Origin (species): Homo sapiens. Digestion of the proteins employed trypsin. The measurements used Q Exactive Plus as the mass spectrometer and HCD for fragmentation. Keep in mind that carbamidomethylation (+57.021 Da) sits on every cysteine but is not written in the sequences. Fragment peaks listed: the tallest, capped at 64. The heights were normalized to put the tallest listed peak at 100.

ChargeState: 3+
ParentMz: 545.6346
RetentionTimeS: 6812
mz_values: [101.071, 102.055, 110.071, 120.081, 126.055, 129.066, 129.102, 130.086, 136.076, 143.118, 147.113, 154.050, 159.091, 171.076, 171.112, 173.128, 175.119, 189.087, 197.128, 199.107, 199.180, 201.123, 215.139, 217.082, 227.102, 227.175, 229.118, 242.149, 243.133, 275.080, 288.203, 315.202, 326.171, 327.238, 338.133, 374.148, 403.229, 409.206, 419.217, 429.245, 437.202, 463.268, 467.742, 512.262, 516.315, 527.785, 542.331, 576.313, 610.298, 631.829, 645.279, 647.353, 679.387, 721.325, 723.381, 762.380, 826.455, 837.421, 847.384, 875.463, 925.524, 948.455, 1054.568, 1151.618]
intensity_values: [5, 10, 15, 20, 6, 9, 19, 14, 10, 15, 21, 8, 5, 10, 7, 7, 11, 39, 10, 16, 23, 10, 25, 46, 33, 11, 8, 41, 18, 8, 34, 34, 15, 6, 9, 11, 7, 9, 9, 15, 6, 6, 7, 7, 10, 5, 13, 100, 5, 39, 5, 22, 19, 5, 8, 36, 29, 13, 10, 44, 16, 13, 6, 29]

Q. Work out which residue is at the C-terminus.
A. K, lysine.

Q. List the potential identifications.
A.
1. AGLLEPEVFHLNPAK 99%

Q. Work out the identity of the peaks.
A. y1 at 147.113 | y3 at 315.202 | y4 at 429.245 | y5 at 542.331 | y6 at 679.387 | y7 at 826.455 | y8 at 925.524 | y8++ at 463.268 | y9 at 1054.568 | y9++ at 527.785 | y10 at 1151.618 | y10++ at 576.313 | b2 at 129.066 | b3 at 242.149 | y1-H2O at 129.102 | y1-NH3 at 130.086 | y2-NH3 at 201.123 | y11-H2O++ at 631.829 | a2 at 101.071 | int. GL-CO at 143.118 | int. GL at 171.112 | int. EP-CO at 199.107 | int. LL-CO at 199.180 | int. LE-CO at 215.139 | int. EP at 227.102 | int. LL at 227.175 | int. EV at 229.118 | int. LE at 243.133 | int. PEV at 326.171 | int. FHLN at 512.262 | int. PEVFH at 610.298 | int. PEVFHL at 723.381 | Imm-E at 102.055 | Imm-H at 110.071 | Imm-F at 120.081

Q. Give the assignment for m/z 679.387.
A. m/z 679.387 = y6; the last 6 residues (HLNPAK), charge 1+.

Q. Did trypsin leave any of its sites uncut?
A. The peptide contains none.

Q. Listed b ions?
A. b2 and b3.

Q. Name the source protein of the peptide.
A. Carnitine O-palmitoyltransferase 2, mitochondrial (CPT2, P23786), residues 168 to 182.